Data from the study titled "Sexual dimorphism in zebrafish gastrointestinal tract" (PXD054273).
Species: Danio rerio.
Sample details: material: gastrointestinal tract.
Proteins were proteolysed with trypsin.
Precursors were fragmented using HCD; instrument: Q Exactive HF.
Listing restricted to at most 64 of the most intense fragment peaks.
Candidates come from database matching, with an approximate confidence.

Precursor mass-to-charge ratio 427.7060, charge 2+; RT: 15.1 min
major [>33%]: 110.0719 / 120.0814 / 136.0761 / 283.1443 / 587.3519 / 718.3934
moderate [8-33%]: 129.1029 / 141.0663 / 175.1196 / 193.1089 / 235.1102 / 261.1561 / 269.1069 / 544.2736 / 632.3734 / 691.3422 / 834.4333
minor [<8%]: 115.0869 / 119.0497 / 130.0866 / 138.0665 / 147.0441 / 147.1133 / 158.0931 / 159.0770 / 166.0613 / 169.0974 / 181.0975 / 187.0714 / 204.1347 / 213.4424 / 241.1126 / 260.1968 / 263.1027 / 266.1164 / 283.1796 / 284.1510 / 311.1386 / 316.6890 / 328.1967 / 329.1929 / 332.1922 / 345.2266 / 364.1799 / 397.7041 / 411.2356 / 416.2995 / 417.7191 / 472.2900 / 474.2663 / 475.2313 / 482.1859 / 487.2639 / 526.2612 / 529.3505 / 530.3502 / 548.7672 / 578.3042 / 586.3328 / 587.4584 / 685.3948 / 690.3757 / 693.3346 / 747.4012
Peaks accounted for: y1 (147.1133), y2 (204.1347), y3 (261.1561), y4 (332.1922), y6 (544.2736), y7 (691.3422), b2 (311.1386), y1-H2O (129.1029), y1-NH3 (130.0866), y6-H2O (526.2612), a2 (283.1443), internal PA (169.0974), internal FD-CO (235.1102), internal FD (263.1027), imm. F (120.0814), imm. Y (136.0761)
Top hit: YFDPAGGK [99%]
Elemental formula: C40H55N9O12 | Bond coverage: 6 of 7 | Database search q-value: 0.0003 | Taxon: Danio rerio | Neutral mass: 853.397 Da | Order not fixed by the main ion series: D3-P4